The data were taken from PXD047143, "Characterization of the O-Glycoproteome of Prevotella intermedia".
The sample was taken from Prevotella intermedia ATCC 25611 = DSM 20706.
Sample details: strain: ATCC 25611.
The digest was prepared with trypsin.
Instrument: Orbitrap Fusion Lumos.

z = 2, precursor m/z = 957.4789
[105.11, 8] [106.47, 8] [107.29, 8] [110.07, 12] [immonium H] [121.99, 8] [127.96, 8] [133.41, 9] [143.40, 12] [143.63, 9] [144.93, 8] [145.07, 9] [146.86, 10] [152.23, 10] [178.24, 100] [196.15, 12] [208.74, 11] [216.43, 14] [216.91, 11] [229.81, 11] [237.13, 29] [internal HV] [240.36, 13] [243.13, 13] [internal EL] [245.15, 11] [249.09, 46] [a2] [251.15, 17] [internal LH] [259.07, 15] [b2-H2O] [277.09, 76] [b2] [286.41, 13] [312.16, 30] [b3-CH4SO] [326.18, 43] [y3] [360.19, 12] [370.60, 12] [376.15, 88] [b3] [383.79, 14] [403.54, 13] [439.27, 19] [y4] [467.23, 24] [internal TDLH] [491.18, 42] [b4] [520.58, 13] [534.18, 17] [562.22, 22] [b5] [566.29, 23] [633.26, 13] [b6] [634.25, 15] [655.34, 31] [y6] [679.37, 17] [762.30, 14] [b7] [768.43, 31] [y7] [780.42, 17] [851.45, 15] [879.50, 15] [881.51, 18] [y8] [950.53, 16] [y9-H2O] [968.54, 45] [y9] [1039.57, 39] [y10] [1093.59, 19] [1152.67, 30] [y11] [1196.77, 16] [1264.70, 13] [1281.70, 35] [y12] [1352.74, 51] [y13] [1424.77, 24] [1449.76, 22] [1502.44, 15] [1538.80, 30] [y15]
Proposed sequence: M[Oxidation]EVDAAELASLLTDLHVA
Estimated confidence: 99%
Modified residues: oxidation on M1; Precursor mass error: -1.0 ppm; Intensity explained: 58%; Backbone bonds with an ion: 13 of 17; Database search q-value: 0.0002; Source protein: SusE outer membrane protein domain-containing protein (CTI16_01185, A0AAJ3RIB7); Position in protein: 100-117; Precursor neutral mass: 1912.943 Da; Peptide ends: one end was not made by the enzyme; Residues the ladder does not order: M1-E2, T13-D14, H16-A18